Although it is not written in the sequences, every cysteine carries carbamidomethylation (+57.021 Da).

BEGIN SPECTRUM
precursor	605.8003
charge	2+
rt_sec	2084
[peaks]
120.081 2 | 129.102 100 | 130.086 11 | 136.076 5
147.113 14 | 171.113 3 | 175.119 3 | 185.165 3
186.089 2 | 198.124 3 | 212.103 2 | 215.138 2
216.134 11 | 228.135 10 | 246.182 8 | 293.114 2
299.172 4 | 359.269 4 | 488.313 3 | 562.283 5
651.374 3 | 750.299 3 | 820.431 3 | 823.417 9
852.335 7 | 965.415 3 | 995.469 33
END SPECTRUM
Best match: SKGDGDYELVK
Certainty: 0.99
Not ruled out: nothing close
Modifications: none
Precursor mass error: -1.4 ppm
Explained intensity: 86%
Bond coverage: 8 of 10
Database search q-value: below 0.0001
Precursor neutral mass: 1209.586 Da
Peak labels: 129.10 [y1-H2O]; 130.09 [y1-NH3]; 136.08 [immonium Y]; 147.11 [y1]; 198.12 [b2-H2O]; 216.13 [b2]; 246.18 [y2]; 293.11 [internal-YE]; 359.27 [y3]; 488.31 [y4]; 562.28 [y10^2]; 651.37 [y5]; 823.42 [y7]; 852.34 [b8]; 965.42 [b9]; 995.47 [y9]

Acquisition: Sample from Solanum lycopersicum. Conditions of this sample: strain: Micro-Tom; material: stamens from 10 mm floral buds. Cleavage enzyme: trypsin. Tandem mass spectra were obtained on Q Exactive.